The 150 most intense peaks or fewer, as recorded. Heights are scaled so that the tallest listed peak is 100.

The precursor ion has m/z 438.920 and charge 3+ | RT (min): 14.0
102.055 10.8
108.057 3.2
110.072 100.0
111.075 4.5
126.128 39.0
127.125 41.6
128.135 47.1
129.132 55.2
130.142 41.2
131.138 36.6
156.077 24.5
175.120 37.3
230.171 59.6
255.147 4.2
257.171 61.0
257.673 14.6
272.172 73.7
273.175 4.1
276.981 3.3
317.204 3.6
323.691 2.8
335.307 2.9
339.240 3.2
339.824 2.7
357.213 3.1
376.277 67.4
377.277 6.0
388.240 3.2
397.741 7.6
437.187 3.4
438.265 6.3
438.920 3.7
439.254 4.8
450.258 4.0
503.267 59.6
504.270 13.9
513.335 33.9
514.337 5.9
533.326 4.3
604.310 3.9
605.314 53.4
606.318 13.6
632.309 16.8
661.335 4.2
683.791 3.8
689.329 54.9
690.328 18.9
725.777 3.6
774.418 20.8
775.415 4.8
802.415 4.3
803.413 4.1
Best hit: [TMT6plex]-SADEGLHK[TMT6plex]
Conf.: very high, 99%
Monoisotopic mass: 1313.7345 Da; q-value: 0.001; From protein: Collagen alpha-1(XIV) chain (COL14A1, Q05707); Neutral mass: 1313.738 Da; Residues whose order the peaks leave open: none
Matched peaks:
| m/z | ion |
|---|---|
| 376.277 | y1 |
| 513.335 | y2 |
| 257.171 | y2 2+ |
| 317.204 | b1 |
| 388.240 | b2 |
| 503.267 | b3 |
| 632.309 | b4 |
| 689.329 | b5 |
| 802.415 | b6 |
| 397.741 | y5-H2O 2+ |
| 661.335 | a5 |
| 774.418 | a6 |
| 438.920 | precursor 3+ |
| 102.055 | E immonium |
| 110.072 | H immonium |
| 230.171 | intact tag |
| 126.128 | tag reporter |
| 127.125 | tag reporter |
| 128.135 | tag reporter |
| 129.132 | tag reporter |
| 130.142 | tag reporter |
| 131.138 | tag reporter |
| 111.075 | H immonium isotope |
| 257.673 | y2 2+ isotope |
| 377.277 | y1 isotope |
| 439.254 | precursor 3+ isotope |
| 504.270 | b3 isotope |
| 514.337 | y2 isotope |
| 690.328 | b5 isotope |
| 775.415 | a6 isotope |
| 803.413 | b6 isotope |

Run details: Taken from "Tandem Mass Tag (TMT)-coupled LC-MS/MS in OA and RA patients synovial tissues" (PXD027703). The sample was taken from Homo sapiens. Recorded for this sample: run type: fraction series; material: synovial tissue; mixed groups: rheumatoid arthritis pools and osteoarthritis pools; extract: high pH reversed-phase peptide fraction. Protease: trypsin. Instrument used: Q Exactive. Fragmentation used: HCD.